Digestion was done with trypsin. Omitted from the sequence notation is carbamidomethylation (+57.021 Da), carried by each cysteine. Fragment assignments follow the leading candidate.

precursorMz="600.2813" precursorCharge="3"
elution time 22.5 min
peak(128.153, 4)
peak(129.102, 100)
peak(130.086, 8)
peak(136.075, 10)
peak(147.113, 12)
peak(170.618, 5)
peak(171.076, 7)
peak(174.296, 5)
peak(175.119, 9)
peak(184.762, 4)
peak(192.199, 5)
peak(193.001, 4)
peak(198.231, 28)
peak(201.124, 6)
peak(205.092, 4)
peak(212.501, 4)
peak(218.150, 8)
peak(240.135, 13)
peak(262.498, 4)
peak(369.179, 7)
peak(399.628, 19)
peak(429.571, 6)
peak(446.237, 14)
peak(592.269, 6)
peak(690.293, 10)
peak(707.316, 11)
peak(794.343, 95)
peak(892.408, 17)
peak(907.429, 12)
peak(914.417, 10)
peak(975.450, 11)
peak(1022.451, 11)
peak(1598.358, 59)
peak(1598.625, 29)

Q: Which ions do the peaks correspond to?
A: 147.113 = y1 +K, 218.150 = y2 +A, 446.237 = y4 +NN, 707.316 = y6 +CT, 794.343 = y7 +S, 907.429 = y8 +I, 1022.451 = y9 +D, 892.408 = b7, 129.102 = y1-H2O, 130.086 = y1-NH3, 201.124 = y2-NH3, 690.293 = y6-NH3

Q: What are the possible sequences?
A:
#1 KFDEKEDISCTNNAK, probability 0.99

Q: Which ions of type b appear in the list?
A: b7.

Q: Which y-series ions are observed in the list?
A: y1, y2, y4, y6, y7, y8 and y9.

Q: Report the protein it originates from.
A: Putative beta-1,4-galactosyltransferase (G4VJK6), residues 4 to 18 (shared; other genes: 1).

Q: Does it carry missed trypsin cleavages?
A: After K1 and K5; 2 in total.